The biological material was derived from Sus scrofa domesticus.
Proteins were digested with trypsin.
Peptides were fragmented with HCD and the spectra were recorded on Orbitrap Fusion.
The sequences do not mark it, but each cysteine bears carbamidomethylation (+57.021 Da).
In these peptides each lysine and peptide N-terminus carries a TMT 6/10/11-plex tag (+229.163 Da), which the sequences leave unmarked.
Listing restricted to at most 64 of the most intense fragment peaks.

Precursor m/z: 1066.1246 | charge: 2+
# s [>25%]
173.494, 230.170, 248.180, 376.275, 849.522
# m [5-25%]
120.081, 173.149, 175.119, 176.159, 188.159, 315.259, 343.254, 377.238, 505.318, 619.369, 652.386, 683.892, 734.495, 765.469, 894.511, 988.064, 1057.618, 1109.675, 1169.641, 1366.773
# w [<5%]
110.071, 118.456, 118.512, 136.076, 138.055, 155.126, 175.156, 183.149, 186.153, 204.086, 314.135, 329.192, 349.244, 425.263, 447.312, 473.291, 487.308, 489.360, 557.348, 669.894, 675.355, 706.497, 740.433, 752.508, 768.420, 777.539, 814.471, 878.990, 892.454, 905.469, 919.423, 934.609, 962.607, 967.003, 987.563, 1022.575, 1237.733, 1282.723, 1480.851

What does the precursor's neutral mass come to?
First m/z − 1.00728, then × 2: 2130.235 Da.

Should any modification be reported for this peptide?
No modifications to list.

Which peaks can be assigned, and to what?
376.275 is y(1) +K; 505.318 is y(2) +E; 652.386 is y(3) +F; 765.469 is y(4) +I; 894.511 is y(5) +E; 1022.575 is y(6) +Q; 1169.641 is y(7) +F; 1282.723 is y(8) +I; 377.238 is b(1) +F; 734.495 is b(2) +K; 849.522 is b(3) +D; 962.607 is b(4) +I; 1109.675 is b(5) +F; 1237.733 is b(6) +Q; 619.369 is b(6)²⁺; 1366.773 is b(7) +E; 683.892 is b(7)²⁺; 740.433 is b(8)²⁺ +I; 487.308 is y(2)-H2O; 349.244 is a(1); 706.497 is a(2); 934.609 is a(4); 1057.618 is parent-NH3²⁺; 473.291 is int(KD); 120.081 is immonium F; 230.170 is tag ion

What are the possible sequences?
FKDIFQEIFEK
Confidence: 0.99

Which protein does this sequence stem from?
Isocitrate dehydrogenase [NADP], mitochondrial (IDH2, P33198), residues 231 to 241; it is shared, with other genes numbering 6.